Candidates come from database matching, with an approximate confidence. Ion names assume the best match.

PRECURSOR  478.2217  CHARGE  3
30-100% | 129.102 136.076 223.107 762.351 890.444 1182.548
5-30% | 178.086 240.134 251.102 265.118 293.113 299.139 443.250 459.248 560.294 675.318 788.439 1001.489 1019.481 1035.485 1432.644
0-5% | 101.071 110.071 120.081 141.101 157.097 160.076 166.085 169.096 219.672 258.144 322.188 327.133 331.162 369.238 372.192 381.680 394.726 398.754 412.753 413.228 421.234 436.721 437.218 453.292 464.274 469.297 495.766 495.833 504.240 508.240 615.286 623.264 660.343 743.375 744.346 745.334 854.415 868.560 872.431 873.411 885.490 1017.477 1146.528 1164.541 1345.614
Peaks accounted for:
m/z 166.085: y(1) +F
m/z 322.188: y(2) +R
m/z 459.248: y(3) +H
m/z 560.294: y(4) +T
m/z 675.318: y(5) +D
m/z 762.351: y(6) +S
m/z 381.680: y(6) 2+
m/z 890.444: y(7) +K
m/z 1019.481: y(8) +E
m/z 1182.548: y(9) +Y
m/z 1345.614: y(10) +Y
m/z 251.102: b(2) +SY
m/z 744.346: y(6)-H2O
m/z 745.334: y(6)-NH3
m/z 872.431: y(7)-H2O
m/z 873.411: y(7)-NH3
m/z 436.721: y(7)-H2O 2+
m/z 437.218: y(7)-NH3 2+
m/z 1001.489: y(8)-H2O
m/z 1164.541: y(9)-H2O
m/z 223.107: a(2)
m/z 1432.644: prec
m/z 240.134: int. EK-H2O
m/z 258.144: int. EK
m/z 265.118: int. YE-CO
m/z 293.113: int. YE
m/z 299.139: int. YY-CO
m/z 327.133: int. YY
m/z 331.162: int. KSD
m/z 508.240: int. YEKS
m/z 110.071: imm(H)
m/z 120.081: imm(F)
m/z 136.076: imm(Y)
Best candidate: SYYEKSDTHRF
Confidence: confident
PTMs: none
Elemental formula: C64H89N17O21
Calculated mass: 1431.6419 Da
Share of listed intensity explained: 77%
Protein: Intraflagellar transport protein 140 homolog (IFT140, Q96RY7)
Position in protein: 922-932
Organism: Homo sapiens
Likely interfering peptide: APKRPPSGF (2+, m/z 478.77): b(2) 169.096, b(4) 453.292, y(6) 660.343, y(7) 788.439, y(8) 885.490

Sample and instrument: The analysed material came from Homo sapiens. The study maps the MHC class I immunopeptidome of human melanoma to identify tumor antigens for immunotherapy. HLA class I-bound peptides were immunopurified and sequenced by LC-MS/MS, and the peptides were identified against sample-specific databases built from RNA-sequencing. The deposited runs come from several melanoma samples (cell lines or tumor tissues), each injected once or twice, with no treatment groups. The sample: extract: MHC class I immunoprecipitated peptides. Note that the peptides were measured with no protease digestion. Spectrometer: orbitrap.